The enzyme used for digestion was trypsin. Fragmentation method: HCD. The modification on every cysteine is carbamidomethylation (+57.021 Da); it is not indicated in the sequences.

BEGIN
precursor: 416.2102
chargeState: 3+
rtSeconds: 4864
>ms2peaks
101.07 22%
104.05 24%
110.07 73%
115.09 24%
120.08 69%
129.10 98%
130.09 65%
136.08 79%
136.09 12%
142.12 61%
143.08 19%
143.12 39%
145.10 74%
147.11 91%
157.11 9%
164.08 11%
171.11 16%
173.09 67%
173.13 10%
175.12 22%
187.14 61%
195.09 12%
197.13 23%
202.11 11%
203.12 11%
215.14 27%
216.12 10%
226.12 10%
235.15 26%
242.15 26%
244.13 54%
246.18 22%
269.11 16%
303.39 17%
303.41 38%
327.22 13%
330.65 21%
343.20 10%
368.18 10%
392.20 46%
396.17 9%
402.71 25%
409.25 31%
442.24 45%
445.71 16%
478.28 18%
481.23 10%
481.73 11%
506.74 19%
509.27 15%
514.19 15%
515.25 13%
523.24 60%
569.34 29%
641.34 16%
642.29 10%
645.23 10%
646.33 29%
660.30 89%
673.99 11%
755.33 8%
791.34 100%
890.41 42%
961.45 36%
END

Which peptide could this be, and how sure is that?
ITAAVMHMGGMK (0.99)

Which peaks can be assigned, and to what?
147.11 y1, 392.20 y4, 523.24 y5, 660.30 y6, 330.65 y6++, 791.34 y7, 396.17 y7++, 890.41 y8, 445.71 y8++, 961.45 y9, 481.23 y9++, 215.14 b2, 129.10 y1-H2O, 130.09 y1-NH3, 197.13 b2-H2O, 187.14 a2, 226.12 int(TAA-H2O), 242.15 int(AAV), 244.13 int(TAA), 343.20 int(TAAV), 368.18 int(VMH), 104.05 Imm-M, 110.07 Imm-H, 481.73 y9++ iso1
Looks chimeric with: RLGDFGHNDQIYVK (4+), giving 246.18 y2, 327.22 b3, 409.25 y3, 442.24 b4, 646.33 b6